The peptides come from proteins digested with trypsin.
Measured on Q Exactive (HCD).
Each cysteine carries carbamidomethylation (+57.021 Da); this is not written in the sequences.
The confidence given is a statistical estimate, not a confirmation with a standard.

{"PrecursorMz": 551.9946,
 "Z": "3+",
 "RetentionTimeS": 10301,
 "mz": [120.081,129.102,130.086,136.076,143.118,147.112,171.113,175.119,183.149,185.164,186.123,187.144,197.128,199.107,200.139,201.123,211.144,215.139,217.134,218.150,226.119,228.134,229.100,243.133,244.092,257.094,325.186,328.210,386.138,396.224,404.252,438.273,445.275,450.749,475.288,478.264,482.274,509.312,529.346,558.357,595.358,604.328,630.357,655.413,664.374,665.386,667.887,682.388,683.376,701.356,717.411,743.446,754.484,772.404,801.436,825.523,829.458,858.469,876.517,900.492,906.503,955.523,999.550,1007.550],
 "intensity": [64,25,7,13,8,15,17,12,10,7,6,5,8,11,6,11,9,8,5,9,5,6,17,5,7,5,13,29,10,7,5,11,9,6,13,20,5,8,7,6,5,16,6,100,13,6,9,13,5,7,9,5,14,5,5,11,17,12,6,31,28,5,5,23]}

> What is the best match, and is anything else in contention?
KAPGAGLSFAVPINLAK
Probability: 99%
Lower-ranked matches: none close

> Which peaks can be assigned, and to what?
m/z 120.08: Imm-F
m/z 129.10: y1-H2O+
m/z 130.09: y1-NH3+
m/z 143.12: GL-CO internal
m/z 147.11: y1+
m/z 171.11: GL internal
m/z 183.15: PI-CO internal
m/z 197.13: VP internal
m/z 200.14: b2+
m/z 201.12: y2-NH3+
m/z 211.14: PI internal
m/z 218.15: y2+
m/z 226.12: APG internal
m/z 228.13: IN internal
m/z 325.19: PIN internal
m/z 328.21: y6++
m/z 396.22: PGAGL internal
m/z 438.27: PINL internal
m/z 445.28: y4+
m/z 450.75: b10++
m/z 482.27: b6+
m/z 509.31: PINLA internal
m/z 558.36: y5+
m/z 595.36: b7+
m/z 655.41: y6+
m/z 664.37: b8-H2O+
m/z 682.39: b8+
m/z 754.48: y7+
m/z 825.52: y8+
m/z 829.46: b9+
m/z 900.49: b10+
m/z 999.55: b11+

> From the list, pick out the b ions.
b2, b6, b7, b8, b9, b10 and b11.

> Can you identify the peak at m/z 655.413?
At m/z 655.413: y6+, corresponding to the last 6 residues (PINLAK), charge 1+.

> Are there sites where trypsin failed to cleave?
The sequence shows 1: after K1.

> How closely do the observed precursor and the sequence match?
Error +0.4 ppm vs. calculated m/z 551.9944.